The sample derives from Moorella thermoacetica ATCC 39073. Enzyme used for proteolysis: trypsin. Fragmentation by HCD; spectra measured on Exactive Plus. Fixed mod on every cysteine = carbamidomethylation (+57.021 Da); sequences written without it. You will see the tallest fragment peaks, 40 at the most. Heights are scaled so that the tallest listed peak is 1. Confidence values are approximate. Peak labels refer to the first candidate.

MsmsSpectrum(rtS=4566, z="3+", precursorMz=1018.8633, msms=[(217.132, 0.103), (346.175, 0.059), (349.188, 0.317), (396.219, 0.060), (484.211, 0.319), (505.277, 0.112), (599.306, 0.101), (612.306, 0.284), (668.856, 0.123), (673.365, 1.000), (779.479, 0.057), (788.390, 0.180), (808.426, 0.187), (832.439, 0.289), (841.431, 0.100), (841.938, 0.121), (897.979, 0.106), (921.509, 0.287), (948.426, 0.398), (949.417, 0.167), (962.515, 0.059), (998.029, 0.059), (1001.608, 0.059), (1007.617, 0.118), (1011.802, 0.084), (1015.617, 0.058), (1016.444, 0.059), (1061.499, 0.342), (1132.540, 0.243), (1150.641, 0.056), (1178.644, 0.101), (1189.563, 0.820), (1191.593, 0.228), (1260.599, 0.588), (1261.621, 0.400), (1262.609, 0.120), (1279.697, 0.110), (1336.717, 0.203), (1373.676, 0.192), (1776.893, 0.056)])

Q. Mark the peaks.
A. 346.175 -> b6-H2O++, 349.188 -> y3, 396.219 -> internal PAGVA, 484.211 -> b4, 505.277 -> y5, 612.306 -> b5, 668.856 -> b13++, 673.365 -> y7, 788.390 -> y8, 808.426 -> b7, 832.439 -> b16-H2O++, 897.979 -> b17++, 921.509 -> b8, 948.426 -> y9, 1061.499 -> y10, 1132.540 -> y11, 1178.644 -> b11, 1189.563 -> y12, 1191.593 -> b23++, 1260.599 -> y13, 1279.697 -> b12, 1336.717 -> b13, 1373.676 -> y14

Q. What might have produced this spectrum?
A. (-17.03)-QRTDKPVIGSLTGPFTLAGALCDPAGVAMK
How sure: 99%
Competing matches: none in contention

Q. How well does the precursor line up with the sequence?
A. The theoretical value, m/z 1018.8632, yields a relative error of +0.1 ppm.

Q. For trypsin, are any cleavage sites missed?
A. The number of missed sites is 1: after R2.